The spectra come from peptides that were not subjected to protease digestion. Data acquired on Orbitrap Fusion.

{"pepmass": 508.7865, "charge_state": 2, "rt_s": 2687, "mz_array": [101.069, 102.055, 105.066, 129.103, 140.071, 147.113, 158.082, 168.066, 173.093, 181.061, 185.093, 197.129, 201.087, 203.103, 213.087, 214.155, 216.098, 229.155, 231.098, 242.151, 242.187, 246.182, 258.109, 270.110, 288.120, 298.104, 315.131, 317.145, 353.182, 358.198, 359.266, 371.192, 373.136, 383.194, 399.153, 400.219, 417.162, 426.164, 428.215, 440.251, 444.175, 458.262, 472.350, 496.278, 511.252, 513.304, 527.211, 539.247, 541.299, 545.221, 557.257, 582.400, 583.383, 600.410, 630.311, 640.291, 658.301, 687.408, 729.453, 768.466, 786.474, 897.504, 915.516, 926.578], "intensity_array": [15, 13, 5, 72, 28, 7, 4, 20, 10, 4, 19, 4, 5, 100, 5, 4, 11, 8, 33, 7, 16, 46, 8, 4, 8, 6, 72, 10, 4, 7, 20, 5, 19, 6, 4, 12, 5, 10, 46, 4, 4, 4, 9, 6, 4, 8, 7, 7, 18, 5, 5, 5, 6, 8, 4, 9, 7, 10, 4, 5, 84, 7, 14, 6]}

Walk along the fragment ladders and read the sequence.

At charge 2+, a precursor m/z of 508.7865 gives a neutral mass of 1015.558 Da.

y series read C-terminus first; origin at water plus a proton (19.018):
y2 246.182: +227.164 = a gap that may be K + V (this step gives no order)
y3 359.266: +113.084 = L/I
y4 472.350: +113.084 = L/I
y5 600.410: +128.060 = Q
y6 729.453: +129.043 = E
y7 786.474: +57.021 = G
y8 915.516: +129.042 = E
What remains between the final y ion and the whole peptide (MH+)? 101.05 = T

The b series goes from the N-terminus, and its starting value is a proton (1.007):
b2 231.098: +230.091 = a gap that may be E + T, or M + V (this step gives no order)
b3 288.120: +57.022 = G
b4 417.162: +129.042 = E
b5 545.221: +128.059 = Q
b6 658.301: +113.080 = L/I
Subtracting water and the last b ion from MH+: 340.25 = unidentified residues

Result: TEGEQLL<gap 227.164>, incomplete where a mass is shown. Each L may be isoleucine.

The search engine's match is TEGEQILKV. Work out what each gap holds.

227.164 Da is KV, whose residues add up to 227.163.
The whole peptide comes to 1015.555 Da, against 1015.558 measured.

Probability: 0.99
Annotation: a2 at 203.103, y7 at 786.474, int(GEQ) at 315.131, y2 at 246.182, int(GEQI) at 428.215, b2 at 231.098, y3 at 359.266, int(LK) at 242.187, y8 at 915.516, immonium E at 102.055, y4 at 472.350, b6-H2O at 640.291, int(EQ) at 258.109, b3 at 288.120, y5 at 600.410, y2-NH3 at 229.155, b5-H2O at 527.211, b6 at 658.301, y8-H2O at 897.504, int(QI) at 242.151, y5-NH3 at 583.383, b4 at 417.162, y7-H2O at 768.466, b2-H2O at 213.087, b5 at 545.221, int(EQI) at 371.192, b4-H2O at 399.153, int(QI-CO) at 214.155, int(EGEQ) at 444.175, y6 at 729.453, y8^2 at 458.262, int(EQI-H2O) at 353.182, b3-H2O at 270.110, a6 at 630.311